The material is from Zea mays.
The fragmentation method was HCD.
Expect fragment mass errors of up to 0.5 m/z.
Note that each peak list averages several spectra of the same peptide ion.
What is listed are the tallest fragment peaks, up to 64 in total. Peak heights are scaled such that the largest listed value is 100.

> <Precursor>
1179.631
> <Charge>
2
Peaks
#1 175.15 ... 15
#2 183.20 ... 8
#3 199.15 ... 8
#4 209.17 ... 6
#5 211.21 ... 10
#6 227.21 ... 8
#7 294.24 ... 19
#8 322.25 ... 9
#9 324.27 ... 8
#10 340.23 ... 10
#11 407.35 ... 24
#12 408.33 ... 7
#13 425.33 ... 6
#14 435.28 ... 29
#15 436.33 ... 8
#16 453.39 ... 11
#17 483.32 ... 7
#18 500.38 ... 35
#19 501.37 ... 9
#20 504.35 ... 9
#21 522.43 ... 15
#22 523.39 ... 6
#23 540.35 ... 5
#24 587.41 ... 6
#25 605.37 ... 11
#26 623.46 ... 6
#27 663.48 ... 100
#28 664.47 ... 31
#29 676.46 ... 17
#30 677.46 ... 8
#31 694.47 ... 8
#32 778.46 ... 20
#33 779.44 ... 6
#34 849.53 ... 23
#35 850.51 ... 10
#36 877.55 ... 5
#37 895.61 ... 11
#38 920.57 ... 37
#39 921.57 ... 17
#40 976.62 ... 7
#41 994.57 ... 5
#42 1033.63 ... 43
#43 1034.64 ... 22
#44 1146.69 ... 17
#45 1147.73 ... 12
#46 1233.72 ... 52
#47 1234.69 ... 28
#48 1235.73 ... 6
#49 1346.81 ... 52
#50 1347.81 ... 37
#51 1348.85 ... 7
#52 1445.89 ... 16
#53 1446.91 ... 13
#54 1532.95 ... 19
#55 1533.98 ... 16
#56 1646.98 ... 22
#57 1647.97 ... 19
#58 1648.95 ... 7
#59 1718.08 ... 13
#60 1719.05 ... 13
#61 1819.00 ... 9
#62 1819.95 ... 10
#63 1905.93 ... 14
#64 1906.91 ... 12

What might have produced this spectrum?
EPILSTANSVLSILAADYPVER
Match probability: 99%
Runners-up: none

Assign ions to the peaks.
175.15 [y1]; 500.38 [y4]; 663.48 [y5]; 778.46 [y6]; 849.53 [y7]; 920.57 [y8]; 1033.63 [y9]; 1146.69 [y10]; 1233.72 [y11]; 1346.81 [y12]; 1445.89 [y13]; 1532.95 [y14]; 1646.98 [y15]; 1718.08 [y16]; 1819.00 [y17]; 227.21 [b2]; 340.23 [b3]; 453.39 [b4]; 540.35 [b5]; 483.32 [y4-NH3]; 209.17 [b2-H2O]; 322.25 [b3-H2O]; 435.28 [b4-H2O]; 522.43 [b5-H2O]; 623.46 [b6-H2O]; 694.47 [b7-H2O]; 895.61 [b9-H2O]; 994.57 [b10-H2O]; 199.15 [a2]; 425.33 [a4]; 436.33 [b4-H2O 13C]; 501.37 [y4 13C]; 664.47 [y5 13C]; 779.44 [y6 13C]; 850.51 [y7 13C]; 921.57 [y8 13C]; 1034.64 [y9 13C]; 1147.73 [y10 13C]; 1234.69 [y11 13C]; 1347.81 [y12 13C]; 1446.91 [y13 13C]; 1533.98 [y14 13C]; 1647.97 [y15 13C]; 1719.05 [y16 13C]; 1819.95 [y17 13C]